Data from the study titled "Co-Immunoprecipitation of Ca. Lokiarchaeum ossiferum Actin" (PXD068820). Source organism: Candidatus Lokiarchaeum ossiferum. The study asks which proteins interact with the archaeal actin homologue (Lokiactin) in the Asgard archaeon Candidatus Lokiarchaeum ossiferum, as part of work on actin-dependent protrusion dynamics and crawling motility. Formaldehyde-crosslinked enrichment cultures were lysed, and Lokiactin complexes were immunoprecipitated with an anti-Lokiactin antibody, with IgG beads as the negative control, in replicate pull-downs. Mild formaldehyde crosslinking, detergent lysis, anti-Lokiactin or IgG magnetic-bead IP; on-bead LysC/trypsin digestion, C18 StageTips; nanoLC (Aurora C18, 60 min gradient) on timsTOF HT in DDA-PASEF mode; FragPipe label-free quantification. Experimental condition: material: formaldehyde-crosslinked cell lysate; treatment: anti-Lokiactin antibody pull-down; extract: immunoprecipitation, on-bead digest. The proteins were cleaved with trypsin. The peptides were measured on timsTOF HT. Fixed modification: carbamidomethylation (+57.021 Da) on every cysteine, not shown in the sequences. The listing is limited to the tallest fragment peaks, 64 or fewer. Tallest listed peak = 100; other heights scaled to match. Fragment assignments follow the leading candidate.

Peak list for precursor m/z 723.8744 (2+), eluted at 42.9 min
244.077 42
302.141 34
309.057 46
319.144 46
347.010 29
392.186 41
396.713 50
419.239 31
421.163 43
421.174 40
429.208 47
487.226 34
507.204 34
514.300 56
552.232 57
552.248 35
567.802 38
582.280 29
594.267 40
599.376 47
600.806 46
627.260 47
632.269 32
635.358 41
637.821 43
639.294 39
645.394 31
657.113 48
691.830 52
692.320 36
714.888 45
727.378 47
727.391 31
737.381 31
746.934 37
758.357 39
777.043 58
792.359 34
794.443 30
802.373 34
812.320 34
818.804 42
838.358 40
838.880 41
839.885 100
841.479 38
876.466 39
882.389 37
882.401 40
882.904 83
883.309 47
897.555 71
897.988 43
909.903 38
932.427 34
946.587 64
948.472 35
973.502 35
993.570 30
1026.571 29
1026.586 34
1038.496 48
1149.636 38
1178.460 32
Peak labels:
y5: 599.376
y8 +GLQ: 897.555
y9 +E: 1026.586
b4: 421.174
Best candidate: FSGEEGLQPEILK [strong, 90%]
Modifications: none; Elemental formula: C65H103N15O22; Theoretical neutral mass: 1445.7402 Da; Mass error: -4.1 ppm; Bond coverage: 3 of 12; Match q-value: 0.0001; Protein match: Fused isobutyryl-CoA mutase (NEF87_005034, A0ABY6I248); Species: Candidatus Lokiarchaeum; Stretches of unproven order: F1-E4, G6-Q8, P9-K13